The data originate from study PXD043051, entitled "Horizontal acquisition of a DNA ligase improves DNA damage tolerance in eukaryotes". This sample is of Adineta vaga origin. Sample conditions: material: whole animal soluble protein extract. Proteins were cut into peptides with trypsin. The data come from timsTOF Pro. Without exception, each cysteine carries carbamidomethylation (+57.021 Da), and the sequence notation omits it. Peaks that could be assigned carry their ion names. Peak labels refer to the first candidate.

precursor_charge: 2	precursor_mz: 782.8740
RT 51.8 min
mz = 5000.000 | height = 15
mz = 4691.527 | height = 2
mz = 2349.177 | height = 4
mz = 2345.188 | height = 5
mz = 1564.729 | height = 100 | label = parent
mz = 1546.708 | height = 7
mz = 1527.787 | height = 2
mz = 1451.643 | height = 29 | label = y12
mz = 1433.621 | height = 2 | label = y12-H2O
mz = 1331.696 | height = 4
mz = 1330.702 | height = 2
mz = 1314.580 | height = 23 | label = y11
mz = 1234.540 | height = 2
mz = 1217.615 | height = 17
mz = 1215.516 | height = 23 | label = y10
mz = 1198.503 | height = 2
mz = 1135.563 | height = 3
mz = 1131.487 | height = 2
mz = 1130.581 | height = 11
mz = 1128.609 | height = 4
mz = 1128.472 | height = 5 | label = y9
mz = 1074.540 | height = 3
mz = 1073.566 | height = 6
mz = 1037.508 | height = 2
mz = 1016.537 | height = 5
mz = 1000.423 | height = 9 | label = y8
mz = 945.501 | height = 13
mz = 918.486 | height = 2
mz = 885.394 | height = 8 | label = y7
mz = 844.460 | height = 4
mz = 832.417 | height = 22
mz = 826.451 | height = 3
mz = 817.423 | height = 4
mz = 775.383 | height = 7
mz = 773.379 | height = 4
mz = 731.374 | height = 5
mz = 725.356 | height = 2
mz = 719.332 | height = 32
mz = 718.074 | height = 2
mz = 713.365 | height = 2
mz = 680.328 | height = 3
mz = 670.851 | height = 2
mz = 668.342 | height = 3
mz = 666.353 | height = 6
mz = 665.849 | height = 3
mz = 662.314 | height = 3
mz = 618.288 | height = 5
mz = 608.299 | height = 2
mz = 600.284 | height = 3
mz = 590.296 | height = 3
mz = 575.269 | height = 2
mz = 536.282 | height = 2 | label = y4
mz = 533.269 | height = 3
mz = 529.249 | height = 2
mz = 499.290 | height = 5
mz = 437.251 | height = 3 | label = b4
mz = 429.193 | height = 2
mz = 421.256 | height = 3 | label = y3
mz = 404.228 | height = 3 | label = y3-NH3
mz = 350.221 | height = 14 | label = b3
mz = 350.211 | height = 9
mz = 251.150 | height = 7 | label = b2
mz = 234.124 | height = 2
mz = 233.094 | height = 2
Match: IHVSQDSMMDFVR
Chance of being right: 90%
PTMs: none
Precursor error: +10.3 ppm
Matched intensity: 47%
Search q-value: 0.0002
Residues whose order the peaks leave open: S7-M9, F11-R13